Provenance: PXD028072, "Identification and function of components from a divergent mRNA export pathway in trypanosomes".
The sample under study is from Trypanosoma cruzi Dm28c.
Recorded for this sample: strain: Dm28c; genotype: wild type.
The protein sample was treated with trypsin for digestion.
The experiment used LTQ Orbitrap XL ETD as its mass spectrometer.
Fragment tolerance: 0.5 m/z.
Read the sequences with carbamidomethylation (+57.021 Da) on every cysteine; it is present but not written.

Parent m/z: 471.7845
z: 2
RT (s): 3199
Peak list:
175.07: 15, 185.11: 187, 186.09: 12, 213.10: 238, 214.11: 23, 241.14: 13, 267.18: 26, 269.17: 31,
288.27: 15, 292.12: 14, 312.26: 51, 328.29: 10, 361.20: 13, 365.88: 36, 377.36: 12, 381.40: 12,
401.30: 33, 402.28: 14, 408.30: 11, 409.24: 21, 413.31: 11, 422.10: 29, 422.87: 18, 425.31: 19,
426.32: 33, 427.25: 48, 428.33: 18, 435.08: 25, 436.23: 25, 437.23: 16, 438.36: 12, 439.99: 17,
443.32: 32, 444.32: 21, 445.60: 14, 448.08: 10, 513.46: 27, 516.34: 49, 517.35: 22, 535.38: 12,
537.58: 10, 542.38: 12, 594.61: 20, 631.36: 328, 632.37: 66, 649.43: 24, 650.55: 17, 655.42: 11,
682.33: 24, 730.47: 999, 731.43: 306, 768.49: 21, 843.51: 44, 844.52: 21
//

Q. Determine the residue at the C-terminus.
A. Arginine (R)

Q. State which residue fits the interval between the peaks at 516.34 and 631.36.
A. Observed 115.02, residue mass 115.03, matched to aspartate (D).

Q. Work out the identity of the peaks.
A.
401.30	y3 +LIR
516.34	y4 +D
631.36	y5 +D
730.47	y6 +V
365.88	y6 2+
843.51	y7 +L
213.10	b2 +VL
312.26	b3 +V
427.25	b4 +D
768.49	b7 +DLI
409.24	b4-H2O
185.11	a2
428.33	b4 13C
517.35	y4 13C
632.37	y5 13C
731.43	y6 13C
844.52	y7 13C

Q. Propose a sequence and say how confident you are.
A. VLVDDLIR
Reliability: 0.99
Other contenders: none found